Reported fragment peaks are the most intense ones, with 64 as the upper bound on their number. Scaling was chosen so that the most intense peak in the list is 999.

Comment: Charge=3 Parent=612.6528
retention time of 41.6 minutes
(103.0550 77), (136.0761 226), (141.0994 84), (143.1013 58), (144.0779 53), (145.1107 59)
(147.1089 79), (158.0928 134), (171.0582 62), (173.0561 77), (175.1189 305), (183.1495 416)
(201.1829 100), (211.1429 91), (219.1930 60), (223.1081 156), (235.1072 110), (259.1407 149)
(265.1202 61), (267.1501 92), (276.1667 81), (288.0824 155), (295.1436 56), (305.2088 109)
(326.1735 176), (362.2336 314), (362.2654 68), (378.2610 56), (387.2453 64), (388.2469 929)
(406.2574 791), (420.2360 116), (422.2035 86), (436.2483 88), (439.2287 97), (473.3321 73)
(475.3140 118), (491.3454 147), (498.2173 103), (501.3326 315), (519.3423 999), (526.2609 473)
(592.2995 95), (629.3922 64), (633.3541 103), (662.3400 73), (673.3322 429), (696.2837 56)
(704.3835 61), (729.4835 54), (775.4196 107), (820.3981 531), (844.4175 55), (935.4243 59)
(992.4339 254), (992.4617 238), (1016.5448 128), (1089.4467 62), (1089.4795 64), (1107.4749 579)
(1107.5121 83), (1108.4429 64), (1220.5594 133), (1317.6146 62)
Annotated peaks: 136.0761 immonium Y | 158.0928 y1-NH3 | 173.0561 internal DG | 175.1189 y1 | 183.1495 internal IP-CO | 211.1429 internal IP | 235.1072 internal FS | 259.1407 y2-NH3 | 265.1202 internal YT | 267.1501 internal FF-CO | 276.1667 y2 | 288.0824 internal DGD | 295.1436 internal FF | 326.1735 internal PID | 378.2610 a1 | 406.2574 b1 | 422.2035 y3-NH3 | 439.2287 y3 | 491.3454 a2 | 498.2173 internal PIDGD | 501.3326 b2-H2O | 519.3423 b2 | 526.2609 y4 | 673.3322 y5 | 729.4835 b4 | 820.3981 y6 | 935.4243 y7 | 992.4339 y8 | 1016.5448 b7 | 1107.4749 y9 | 1220.5594 y10 | 1317.6146 y11
Proposed sequence: (itraq8)-TIPIDGDFFSYTR
ID confidence: very high
Could also be: -
Modifications: an iTRAQ 8-plex tag on the N-terminus
Molecular formula: C78[13C]7H126N19[15N]O25
Monoisotopic mass: 1834.9408 Da
Mass error: -2.3 ppm
Bond coverage: 12 of 12
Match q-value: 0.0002
Source protein: Aldehyde dehydrogenase, mitochondrial (Aldh2, P47738)
Order taken from the database: none

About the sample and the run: The analysed material came from Mus musculus. Conditions of this sample: material: cultured fibroblast cells; time: 24 h treatment; medium: DMEM with 10% fetal bovine serum; mixed in run: normal NIH-3T3 and Ras-transformed NIH-3T3 cells treated with vehicle (DMSO), geldanamycin, PU-H71 or pochoxime A. Proteolytic enzyme: trypsin. The mass spectrometer used for acquisition was TripleTOF 5600.